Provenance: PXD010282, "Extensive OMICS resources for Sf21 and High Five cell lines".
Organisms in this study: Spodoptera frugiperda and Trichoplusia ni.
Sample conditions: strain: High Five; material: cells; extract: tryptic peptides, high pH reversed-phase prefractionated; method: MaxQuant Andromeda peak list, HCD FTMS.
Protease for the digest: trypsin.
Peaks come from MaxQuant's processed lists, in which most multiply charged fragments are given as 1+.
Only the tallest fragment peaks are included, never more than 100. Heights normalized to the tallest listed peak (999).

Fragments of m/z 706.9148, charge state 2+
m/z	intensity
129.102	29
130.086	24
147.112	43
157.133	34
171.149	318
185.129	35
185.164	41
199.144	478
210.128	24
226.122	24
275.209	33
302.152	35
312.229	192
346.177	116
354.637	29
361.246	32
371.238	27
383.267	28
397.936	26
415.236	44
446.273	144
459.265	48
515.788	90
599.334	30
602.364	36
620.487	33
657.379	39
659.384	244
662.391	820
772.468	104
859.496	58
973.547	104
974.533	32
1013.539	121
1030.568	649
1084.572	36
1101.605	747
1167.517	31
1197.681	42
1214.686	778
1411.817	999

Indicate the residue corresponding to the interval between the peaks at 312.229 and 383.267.
Taking the difference yields 71.038, in agreement with alanine (A), residue mass 71.037.

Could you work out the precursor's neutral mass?
Result 1411.815 Da; calc: (m/z − 1.00728) × 2.

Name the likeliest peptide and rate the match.
VVLAGNSLGGVGNKK
ID confidence: 99%

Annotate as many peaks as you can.
y_1+ +K (147.112), y_2+ +K (275.209), y_4+ +GN (446.273), y_6+ +GV (602.364), y_7+ +G (659.384), y_8+ +L (772.468), y_9+ +S (859.496), y_10+ +N (973.547), y_11+ +G (1030.568), y_11++ (515.788), y_12+ +A (1101.605), y_13+ +L (1214.686), y_14++ +V (657.379), b_2+ +VV (199.144), b_3+ +L (312.229), b_4+ +A (383.267), y_1-H2O+ (129.102), y_1-NH3+ (130.086), y_3-H2O+ (371.238), y_11-NH3+ (1013.539), y_12-NH3+ (1084.572), y_13-NH3++ (599.334), a_2+ (171.149), internal LA-CO (157.133), internal LA (185.129)

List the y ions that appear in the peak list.
y1, y2, y4, y6, y7, y8, y9, y10, y11, y12, y13 and y14.

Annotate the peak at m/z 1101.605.
You are looking at y_12+ at m/z 1101.605, which corresponds to the last 12 residues (AGNSLGGVGNKK), charge 1+.

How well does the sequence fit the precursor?
The m/z calculates to 706.9146, so the error is +0.2 ppm.

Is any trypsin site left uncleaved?
1 (after K14).